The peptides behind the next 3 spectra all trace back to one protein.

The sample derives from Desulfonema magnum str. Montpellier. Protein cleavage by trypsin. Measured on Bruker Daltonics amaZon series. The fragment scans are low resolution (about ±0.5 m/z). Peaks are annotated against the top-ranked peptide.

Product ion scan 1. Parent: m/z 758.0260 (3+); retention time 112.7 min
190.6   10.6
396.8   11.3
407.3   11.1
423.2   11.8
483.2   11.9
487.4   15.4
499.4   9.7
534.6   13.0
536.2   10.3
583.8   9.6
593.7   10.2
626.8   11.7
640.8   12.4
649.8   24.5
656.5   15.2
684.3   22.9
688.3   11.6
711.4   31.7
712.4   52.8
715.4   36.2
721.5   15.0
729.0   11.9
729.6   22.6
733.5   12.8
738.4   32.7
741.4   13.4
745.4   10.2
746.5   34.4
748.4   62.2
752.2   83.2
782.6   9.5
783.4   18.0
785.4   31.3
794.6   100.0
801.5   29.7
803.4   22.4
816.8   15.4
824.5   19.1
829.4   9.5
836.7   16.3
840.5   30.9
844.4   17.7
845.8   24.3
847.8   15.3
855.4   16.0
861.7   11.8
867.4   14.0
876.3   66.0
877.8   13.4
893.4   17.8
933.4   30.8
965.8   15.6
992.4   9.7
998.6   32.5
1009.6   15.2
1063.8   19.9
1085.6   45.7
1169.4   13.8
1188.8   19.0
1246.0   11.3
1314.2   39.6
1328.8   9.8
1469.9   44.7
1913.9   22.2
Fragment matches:
| m/z | ion |
|---|---|
| 407.3 | y3 +MEK |
| 684.3 | y5 +YN |
| 1085.6 | y8 +QC(cam)I |
| 593.7 | y9++ +T |
| 845.8 | y13++ |
| 423.2 | b8++ |
| 738.4 | b13++ |
| 876.3 | b15++ +IY |
| 933.4 | b16++ +N |
| 729.6 | b13-H2O++ |
| 867.4 | b15-H2O++ |
| 1063.8 | b18++ or y18-H2O++ |
| 752.2 | p-H2O+++ |
Candidate peptides:
#1 KINAGVDFIQTQC(cam)IYNMEK	98%

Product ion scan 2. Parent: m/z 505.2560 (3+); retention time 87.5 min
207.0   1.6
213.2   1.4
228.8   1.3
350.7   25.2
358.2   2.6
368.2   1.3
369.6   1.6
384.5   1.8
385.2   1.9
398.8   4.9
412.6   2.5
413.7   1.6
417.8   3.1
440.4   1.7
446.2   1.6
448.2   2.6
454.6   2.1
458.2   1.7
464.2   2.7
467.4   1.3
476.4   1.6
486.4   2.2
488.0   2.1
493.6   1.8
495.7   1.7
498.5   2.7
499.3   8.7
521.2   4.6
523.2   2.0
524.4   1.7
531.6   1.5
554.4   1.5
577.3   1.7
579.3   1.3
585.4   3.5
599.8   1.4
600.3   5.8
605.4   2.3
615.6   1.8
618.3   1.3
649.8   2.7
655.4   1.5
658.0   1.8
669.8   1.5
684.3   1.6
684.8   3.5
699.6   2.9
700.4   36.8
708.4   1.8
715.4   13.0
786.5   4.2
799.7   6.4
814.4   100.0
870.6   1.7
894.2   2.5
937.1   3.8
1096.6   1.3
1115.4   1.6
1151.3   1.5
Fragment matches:
| m/z | ion |
|---|---|
| 700.4 | y6 |
| 350.7 | y6++ |
| 799.7 | y7 +V |
| 523.2 | y9++ +MD |
| 649.8 | y12++ +VPG |
| 715.4 | b7 |
| 358.2 | b7++ |
| 814.4 | b8 +V |
| 585.4 | y5-H2O |
| 398.8 | b8-H2O++ |
| 499.3 | p-H2O+++ |
Candidate peptides:
#1 SKVPGMDVPDEVIK	99%

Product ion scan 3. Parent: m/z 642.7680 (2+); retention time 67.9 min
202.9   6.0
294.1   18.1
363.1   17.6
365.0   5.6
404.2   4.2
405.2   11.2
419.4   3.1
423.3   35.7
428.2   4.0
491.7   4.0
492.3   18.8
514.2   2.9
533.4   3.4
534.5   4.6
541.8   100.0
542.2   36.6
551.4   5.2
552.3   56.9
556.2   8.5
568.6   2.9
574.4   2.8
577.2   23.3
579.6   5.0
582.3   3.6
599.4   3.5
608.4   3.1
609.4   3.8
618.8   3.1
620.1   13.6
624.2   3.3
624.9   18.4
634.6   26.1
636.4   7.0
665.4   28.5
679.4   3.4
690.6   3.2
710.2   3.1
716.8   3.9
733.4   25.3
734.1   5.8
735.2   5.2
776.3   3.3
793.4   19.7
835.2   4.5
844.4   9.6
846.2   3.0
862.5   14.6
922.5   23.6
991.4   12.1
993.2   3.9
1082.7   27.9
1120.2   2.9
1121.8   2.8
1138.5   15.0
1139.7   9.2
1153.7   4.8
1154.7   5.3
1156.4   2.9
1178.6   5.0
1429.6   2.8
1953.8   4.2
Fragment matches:
| m/z | ion |
|---|---|
| 294.1 | y2 +FK |
| 423.3 | y3 +E |
| 552.3 | y4 +E |
| 665.4 | y5 +I |
| 793.4 | y6 +Q |
| 922.5 | y7 +E |
| 1082.7 | y8 +C(cam) |
| 541.8 | y8++ |
| 1153.7 | y9 +A |
| 577.2 | y9++ |
| 363.1 | b3 +MAC(cam) |
| 492.3 | b4 +E |
| 620.1 | b5 +Q |
| 733.4 | b6 +I |
| 862.5 | b7 +E |
| 991.4 | b8 +E |
| 1138.5 | b9 +F |
| 405.2 | y3-H2O |
| 534.5 | y4-H2O |
| 844.4 | b7-H2O |
| 634.6 | p-NH3++ |
| 1139.7 | b9 isotope |
Candidate peptides:
#1 MAC(cam)EQIEEFK	99%

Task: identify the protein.
Methylenetetrahydrofolate reductase (dnm_036670, A0A975BLZ9).

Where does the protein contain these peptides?
KINAGVDFIQTQCIYNMEK (179-197), SKVPGMDVPDEVIK (234-247), MACEQIEEFK (264-273).

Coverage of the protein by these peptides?
The peptides include 43 of the 308 residues of the protein (14%).